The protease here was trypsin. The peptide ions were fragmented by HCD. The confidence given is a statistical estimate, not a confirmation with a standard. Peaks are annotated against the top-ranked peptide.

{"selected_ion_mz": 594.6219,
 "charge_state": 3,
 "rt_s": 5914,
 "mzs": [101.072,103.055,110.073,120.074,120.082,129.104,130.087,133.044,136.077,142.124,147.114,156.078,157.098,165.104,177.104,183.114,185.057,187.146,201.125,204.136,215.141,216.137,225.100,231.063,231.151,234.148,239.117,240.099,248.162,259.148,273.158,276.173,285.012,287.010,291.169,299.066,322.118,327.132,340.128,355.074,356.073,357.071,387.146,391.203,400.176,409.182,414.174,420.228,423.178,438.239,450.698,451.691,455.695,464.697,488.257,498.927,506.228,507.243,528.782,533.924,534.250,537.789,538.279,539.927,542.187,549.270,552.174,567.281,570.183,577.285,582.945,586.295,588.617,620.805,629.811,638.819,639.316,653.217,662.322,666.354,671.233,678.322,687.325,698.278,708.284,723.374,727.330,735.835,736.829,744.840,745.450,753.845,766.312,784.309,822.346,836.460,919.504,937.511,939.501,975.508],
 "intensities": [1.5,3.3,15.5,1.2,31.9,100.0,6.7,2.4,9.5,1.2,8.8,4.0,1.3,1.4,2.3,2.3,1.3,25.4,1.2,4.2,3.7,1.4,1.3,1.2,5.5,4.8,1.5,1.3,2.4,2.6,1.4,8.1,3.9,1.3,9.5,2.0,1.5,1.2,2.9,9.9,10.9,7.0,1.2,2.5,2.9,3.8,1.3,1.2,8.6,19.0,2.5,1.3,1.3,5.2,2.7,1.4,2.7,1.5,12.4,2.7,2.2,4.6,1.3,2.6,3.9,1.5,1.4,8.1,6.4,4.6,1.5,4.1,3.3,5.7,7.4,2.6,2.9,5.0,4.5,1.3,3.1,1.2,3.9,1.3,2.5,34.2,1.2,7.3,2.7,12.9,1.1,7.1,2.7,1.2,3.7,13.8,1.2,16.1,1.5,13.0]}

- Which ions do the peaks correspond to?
  147.11 y1; 234.15 y2; 291.17 y3; 438.24 y4; 567.28 y5; 666.35 y6; 723.37 y7; 836.46 y8; 937.51 y9; 537.79 y10++; 638.82 y12++; 753.85 y14++; 276.17 b2; 391.20 b3; 506.23 b4; 708.28 b6; 423.18 b7++; 129.10 y1-H2O; 130.09 y1-NH3; 216.14 y2-H2O; 273.16 y3-H2O; 420.23 y4-H2O; 549.27 y5-H2O; 919.50 y9-H2O; 528.78 y10-H2O++; 586.30 y11-H2O++; 629.81 y12-H2O++; 687.33 y13-H2O++; 744.84 y14-H2O++; 259.15 b2-NH3; 414.17 b7-H2O++; 464.70 b8-H2O++; 588.62 parent-H2O+++; 157.10 int GV; 187.15 int TI-CO; 215.14 int TI; 231.06 int DD; 239.12 int HT; 322.12 int SN(deam)H-H2O; 340.13 int SN(deam)H; 110.07 imm H; 120.08 imm F; 639.32 y12++ M+1

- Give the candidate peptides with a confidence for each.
    FKDDSN(deam)HTIGVEFGSK | 0.99